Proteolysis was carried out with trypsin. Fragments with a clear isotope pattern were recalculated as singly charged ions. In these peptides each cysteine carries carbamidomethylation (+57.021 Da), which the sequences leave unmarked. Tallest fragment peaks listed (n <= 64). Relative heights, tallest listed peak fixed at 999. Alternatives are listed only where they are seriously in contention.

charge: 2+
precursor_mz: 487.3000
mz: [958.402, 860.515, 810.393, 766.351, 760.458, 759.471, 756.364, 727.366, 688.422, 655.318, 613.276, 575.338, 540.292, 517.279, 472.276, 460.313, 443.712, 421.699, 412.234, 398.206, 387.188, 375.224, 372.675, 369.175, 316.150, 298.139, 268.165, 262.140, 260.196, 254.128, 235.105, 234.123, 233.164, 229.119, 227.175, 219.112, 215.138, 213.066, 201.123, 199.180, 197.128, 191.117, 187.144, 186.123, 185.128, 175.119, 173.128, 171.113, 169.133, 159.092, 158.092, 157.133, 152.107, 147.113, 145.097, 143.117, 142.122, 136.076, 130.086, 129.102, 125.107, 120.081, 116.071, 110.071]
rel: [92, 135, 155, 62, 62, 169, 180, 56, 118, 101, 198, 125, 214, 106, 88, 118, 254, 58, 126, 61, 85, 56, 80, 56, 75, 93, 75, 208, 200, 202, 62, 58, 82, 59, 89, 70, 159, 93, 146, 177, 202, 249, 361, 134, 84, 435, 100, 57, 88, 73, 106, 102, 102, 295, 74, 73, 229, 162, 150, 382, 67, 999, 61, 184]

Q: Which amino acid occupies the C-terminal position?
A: K = lysine.

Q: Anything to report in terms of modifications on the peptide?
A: No modifications to list.

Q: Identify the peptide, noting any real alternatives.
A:
1. LTALDSLLK	0.99

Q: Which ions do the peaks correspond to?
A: 129.102 is y1-18, 130.086 is y1-17, 147.113 is y1, 187.144 is a2, 197.128 is b2-18, 215.138 is b2, 260.196 is y2, 268.165 is b3-18, 298.139 is LDS-18 internal, 316.150 is LDS internal, 387.188 is ALDS internal, 460.313 is y4, 575.338 is y5, 688.422 is y6, 860.515 is y8

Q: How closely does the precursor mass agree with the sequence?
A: The calculated m/z comes out at 487.3001, for an error of -0.1 ppm.

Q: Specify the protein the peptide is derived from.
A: Chromatin-remodeling ATPase INO80 (LOC118278060, A0A9R0DZ71, Spodoptera frugiperda), residues 1123 to 1131.